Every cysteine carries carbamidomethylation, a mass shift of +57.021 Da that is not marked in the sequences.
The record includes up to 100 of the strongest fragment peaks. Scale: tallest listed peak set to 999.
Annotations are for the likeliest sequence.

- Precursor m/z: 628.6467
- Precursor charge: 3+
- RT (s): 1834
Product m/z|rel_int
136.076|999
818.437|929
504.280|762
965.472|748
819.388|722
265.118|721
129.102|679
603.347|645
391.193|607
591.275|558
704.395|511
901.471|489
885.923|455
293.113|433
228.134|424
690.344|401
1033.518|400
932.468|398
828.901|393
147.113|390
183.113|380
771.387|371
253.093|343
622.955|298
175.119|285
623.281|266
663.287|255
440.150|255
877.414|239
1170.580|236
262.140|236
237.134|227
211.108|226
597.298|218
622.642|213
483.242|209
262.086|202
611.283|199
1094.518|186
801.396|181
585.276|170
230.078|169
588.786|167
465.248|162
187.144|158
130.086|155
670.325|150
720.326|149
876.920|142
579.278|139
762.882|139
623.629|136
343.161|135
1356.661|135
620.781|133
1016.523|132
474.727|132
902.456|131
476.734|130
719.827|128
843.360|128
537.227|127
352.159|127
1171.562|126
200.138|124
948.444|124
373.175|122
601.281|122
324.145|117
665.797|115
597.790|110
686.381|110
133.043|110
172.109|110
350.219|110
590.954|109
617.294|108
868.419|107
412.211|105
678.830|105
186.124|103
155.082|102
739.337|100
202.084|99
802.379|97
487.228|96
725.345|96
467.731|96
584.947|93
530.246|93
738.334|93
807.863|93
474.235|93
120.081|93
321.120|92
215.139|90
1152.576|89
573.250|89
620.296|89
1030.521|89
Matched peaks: 147.113 y1; 262.140 y2; 591.275 y5; 690.344 y6; 819.388 y7; 932.468 y8; 1033.518 y9; 1170.580 y10; 1356.661 y11; 678.830 y11++; 771.387 y13++; 828.901 y14++; 885.923 y15++; 590.954 y15+++; 228.134 b2; 343.161 b3; 476.734 b8++; 597.790 b10++; 129.102 y1-H2O; 130.086 y1-NH3; 373.175 y3-NH3; 1152.576 y10-H2O; 670.325 y11-NH3++; 762.882 y13-NH3++; 876.920 y15-H2O++; 877.414 y15-NH3++; 211.108 b2-NH3; 467.731 b8-H2O++; 588.786 b10-H2O++; 200.138 a2; 622.642 precursor-H2O+++; 487.228 internal-DGKW
Leading candidate: LNDGKWHTLEVSNQDK (99%)
Modified residues: none
Theoretical neutral mass: 1882.9173 Da
Bond coverage: 12 of 15
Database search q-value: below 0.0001
Protein's organism: Dicentrarchus labrax
Precursor neutral mass: 1882.918 Da
Order not shown by the fragments: G4-K5, S12-Q14

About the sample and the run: Sampled organism(s): Dicentrarchus labrax. Experimental condition: material: blood serum. enzyme=trypsin. Measured on Orbitrap Exploris 480.